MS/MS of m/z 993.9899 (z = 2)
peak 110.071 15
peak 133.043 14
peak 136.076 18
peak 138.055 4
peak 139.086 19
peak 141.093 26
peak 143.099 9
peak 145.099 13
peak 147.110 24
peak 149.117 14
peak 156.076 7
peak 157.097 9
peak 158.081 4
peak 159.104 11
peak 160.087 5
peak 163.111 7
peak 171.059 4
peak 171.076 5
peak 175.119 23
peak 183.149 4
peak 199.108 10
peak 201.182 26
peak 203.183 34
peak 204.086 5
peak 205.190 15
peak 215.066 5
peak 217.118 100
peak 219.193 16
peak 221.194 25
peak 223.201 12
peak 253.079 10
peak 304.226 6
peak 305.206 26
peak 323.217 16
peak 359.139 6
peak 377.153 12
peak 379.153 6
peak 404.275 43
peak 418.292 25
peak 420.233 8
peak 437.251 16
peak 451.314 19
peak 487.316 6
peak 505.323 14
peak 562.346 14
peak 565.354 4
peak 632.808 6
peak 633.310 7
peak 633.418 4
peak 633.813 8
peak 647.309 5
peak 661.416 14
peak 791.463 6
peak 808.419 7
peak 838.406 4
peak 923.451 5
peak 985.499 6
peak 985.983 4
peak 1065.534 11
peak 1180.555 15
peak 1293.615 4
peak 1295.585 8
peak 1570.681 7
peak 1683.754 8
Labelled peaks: 136.076: immonium Y, 175.119: y1, 418.292: b1, 437.251: y3, 487.316: b2-H2O, 505.323: b2, 562.346: b3, 838.406: y7, 985.499: p-NH3 2+, 1065.534: y9, 1180.555: y10
Call: [+304.2054]-LSGMNDLNQGTDYVR (confident, 99%)
Modified residues: an iTRAQ 8-plex tag on the N-terminus
Formula: C76[13C]7H135N24[15N]O29S
Error: -6.6 ppm
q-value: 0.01
Precursor neutral mass: 1985.965 Da

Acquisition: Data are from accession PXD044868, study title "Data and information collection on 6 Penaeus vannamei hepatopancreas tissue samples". The sample material stems from Penaeus vannamei. Conditions of this sample: material: hepatopancreas; treatment: white spot syndrome virus infection; time: 12 h post infection. Proteolysis: trypsin. Analysis was carried out on Q Exactive HF.